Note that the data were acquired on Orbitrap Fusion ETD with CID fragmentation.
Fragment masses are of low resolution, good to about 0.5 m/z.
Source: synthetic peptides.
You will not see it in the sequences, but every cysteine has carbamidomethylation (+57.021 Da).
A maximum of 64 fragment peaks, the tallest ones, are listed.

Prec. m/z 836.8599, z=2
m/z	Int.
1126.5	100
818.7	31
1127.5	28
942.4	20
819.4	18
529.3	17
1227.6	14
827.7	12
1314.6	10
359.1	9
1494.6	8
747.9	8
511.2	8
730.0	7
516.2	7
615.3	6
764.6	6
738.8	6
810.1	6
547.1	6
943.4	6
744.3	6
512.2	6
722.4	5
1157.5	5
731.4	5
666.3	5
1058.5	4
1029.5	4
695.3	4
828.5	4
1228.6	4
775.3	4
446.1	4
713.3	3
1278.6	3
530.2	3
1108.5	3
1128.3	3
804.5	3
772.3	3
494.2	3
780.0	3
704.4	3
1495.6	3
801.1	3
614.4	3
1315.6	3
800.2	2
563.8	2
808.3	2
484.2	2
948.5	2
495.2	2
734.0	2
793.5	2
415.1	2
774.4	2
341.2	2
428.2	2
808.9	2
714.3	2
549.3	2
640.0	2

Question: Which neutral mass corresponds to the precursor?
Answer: A neutral mass of 1671.705 Da follows from (m/z − 1.00728) × 2.

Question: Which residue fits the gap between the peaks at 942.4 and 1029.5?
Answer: The peaks are 87.1 apart, matching serine (S) with residue mass 87.0.

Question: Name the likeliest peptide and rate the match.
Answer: NDESTPSPTEVHSLC
Reliability: 0.99

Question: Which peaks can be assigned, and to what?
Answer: 341.2 is b3-H2O, 359.1 is b3, 428.2 is b4-H2O, 446.1 is b4, 516.2 is y4, 529.3 is b5-H2O, 547.1 is b5, 563.8 is y10++, 614.4 is y11++, 615.3 is y5, 713.3 is b7-H2O, 722.4 is y13++, 731.4 is b7, 744.3 is y6, 747.9 is b14++, 780.0 is y14++, 827.7 is precursor-H2O++, 942.4 is y8, 943.4 is y8 iso1, 1029.5 is y9, 1058.5 is b10, 1108.5 is y10-H2O, 1126.5 is y10, 1127.5 is y10 iso1, 1157.5 is b11, 1227.6 is y11, 1228.6 is y11 iso1, 1314.6 is y12, 1315.6 is y12 iso1, 1494.6 is b14, 1495.6 is b14 iso1

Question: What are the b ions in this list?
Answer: b3, b4, b5, b7, b10, b11 and b14.

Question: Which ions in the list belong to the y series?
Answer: y4, y5, y6, y8, y9, y10, y11, y12, y13 and y14.